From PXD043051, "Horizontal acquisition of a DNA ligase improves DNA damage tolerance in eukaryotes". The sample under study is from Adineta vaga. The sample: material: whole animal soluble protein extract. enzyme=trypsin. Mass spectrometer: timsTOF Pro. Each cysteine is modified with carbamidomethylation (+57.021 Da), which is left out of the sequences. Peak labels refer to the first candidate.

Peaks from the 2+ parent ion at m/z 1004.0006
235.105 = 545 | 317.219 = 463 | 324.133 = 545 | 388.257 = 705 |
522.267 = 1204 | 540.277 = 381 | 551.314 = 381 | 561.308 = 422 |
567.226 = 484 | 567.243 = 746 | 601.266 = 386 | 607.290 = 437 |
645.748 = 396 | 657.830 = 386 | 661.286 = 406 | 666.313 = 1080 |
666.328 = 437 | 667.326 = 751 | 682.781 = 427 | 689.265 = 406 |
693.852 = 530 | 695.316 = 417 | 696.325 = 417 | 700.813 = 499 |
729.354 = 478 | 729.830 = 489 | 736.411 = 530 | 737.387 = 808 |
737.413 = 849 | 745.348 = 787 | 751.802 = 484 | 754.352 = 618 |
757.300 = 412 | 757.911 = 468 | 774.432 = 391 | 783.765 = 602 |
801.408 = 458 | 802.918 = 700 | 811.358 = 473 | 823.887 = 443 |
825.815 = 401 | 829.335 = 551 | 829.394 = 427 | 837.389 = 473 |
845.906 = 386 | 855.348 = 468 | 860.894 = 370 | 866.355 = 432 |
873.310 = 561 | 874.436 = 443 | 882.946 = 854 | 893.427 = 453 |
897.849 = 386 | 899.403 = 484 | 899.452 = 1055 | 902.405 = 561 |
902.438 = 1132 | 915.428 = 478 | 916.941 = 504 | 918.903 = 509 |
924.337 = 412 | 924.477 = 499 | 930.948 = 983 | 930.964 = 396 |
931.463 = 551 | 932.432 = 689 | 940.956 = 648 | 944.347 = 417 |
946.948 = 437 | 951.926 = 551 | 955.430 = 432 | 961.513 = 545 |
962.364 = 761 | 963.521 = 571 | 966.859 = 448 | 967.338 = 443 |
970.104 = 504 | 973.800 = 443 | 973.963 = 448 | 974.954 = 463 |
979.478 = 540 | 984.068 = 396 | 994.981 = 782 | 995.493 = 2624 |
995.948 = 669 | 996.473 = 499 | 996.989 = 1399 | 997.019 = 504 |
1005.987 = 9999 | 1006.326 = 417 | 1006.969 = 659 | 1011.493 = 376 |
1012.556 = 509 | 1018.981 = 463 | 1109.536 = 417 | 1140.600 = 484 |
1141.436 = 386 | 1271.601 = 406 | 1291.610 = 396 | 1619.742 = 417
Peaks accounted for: y3 (317.22); y4 (388.26); y5 (551.31); y7 (736.41); y8 (899.45); y9 (1012.56); y10 (1140.60); b5 (567.24); b6 (666.33); b11 (1271.60); b14 (1619.74); b15^2 (845.91); b16^2 (902.44); b17^2 (930.95); b15-NH3^2 (837.39); b16-H2O^2 (893.43); p-H2O^2 (994.98); p-NH3^2 (995.49)
Call: KDHADVSNQLYANYAIGK
Match confidence: almost certain, 99%
Other possibilities: none
Calculated monoisotopic mass: 2005.9858 Da
Error: +0.4 ppm
Explained intensity: 20%
Backbone bonds with an ion: 11 of 17
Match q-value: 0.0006
Precursor neutral mass: 2005.987 Da
Order taken from the database: K1-D5, S7-N8, A12-N13